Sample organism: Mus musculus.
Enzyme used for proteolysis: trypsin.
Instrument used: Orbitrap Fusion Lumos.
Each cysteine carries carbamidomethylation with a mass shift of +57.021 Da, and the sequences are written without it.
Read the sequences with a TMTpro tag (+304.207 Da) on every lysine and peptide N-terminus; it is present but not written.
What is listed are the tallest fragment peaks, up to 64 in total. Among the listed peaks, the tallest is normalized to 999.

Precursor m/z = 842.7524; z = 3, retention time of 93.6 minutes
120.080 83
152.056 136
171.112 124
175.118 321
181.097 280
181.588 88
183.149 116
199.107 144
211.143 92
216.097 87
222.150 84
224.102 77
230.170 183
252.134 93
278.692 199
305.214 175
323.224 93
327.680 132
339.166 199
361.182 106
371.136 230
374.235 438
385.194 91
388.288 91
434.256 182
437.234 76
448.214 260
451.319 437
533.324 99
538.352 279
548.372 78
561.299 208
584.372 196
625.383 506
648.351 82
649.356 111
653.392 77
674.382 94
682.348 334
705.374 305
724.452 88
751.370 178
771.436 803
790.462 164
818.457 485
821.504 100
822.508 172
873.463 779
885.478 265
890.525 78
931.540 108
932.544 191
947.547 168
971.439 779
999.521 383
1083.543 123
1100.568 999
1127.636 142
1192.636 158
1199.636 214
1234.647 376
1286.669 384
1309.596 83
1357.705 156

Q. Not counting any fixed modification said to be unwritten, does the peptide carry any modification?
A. Yes, as follows: phosphorylation on S1.

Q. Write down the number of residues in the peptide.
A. The peptide has 21 residues.

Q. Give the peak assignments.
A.
175.118: y1
361.182: y3
181.097: y3 2+
448.214: y4
561.299: y5
674.382: y6
771.436: y7
885.478: y8
999.521: y9
1100.568: y10
1199.636: y11
1286.669: y12
1357.705: y13
682.348: b3
971.439: b6
216.097: y4-NH3 2+
1083.543: y10-NH3
584.372: b3-H3PO4
751.370: b4-H2O
873.463: b6-H3PO4
1309.596: b10-H2O
171.112: PT-CO internal
183.149: PI-CO internal
199.107: PT internal
211.143: PI internal
305.214: cleaved tag

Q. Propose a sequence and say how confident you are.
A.
  S(ph)PISSDPTASVTNNPILSADR, probability 99%